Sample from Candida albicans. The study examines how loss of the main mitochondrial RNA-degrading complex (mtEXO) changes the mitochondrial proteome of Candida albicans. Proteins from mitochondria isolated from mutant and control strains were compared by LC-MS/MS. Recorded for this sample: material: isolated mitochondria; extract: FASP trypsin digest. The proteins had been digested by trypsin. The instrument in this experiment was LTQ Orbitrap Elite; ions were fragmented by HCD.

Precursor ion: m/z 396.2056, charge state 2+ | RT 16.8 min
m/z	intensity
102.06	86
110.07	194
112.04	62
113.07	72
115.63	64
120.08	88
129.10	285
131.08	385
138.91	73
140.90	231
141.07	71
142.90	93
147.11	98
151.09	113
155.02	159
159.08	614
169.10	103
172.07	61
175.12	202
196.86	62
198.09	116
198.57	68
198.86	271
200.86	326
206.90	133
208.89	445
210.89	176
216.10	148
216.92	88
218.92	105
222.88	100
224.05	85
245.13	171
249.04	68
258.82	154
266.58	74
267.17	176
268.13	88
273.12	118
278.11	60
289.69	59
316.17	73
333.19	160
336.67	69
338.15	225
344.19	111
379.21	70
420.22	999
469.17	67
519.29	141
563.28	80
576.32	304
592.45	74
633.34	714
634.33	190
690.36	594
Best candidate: TGGGVSASR (secure)
Mods: none
Calculated monoisotopic mass: 790.3933 Da
Error: +4.2 ppm
Intensity explained: 49%
Backbone bonds with an ion: 7 of 8
Protein's organism: Candida albicans
Observed mass: 790.397 Da
Order not shown by the fragments: A7-S8
Annotated peaks: [(131.08, "a2"), (141.07, "b2-H2O"), (159.08, "b2"), (172.07, "internal-GGG"), (175.12, "y1"), (198.09, "b3-H2O"), (216.10, "b3"), (245.13, "y2-NH3"), (273.12, "b4"), (316.17, "y3-NH3"), (333.19, "y3"), (336.67, "y8-H2O²⁺"), (420.22, "y4"), (519.29, "y5"), (576.32, "y6"), (633.34, "y7"), (690.36, "y8")]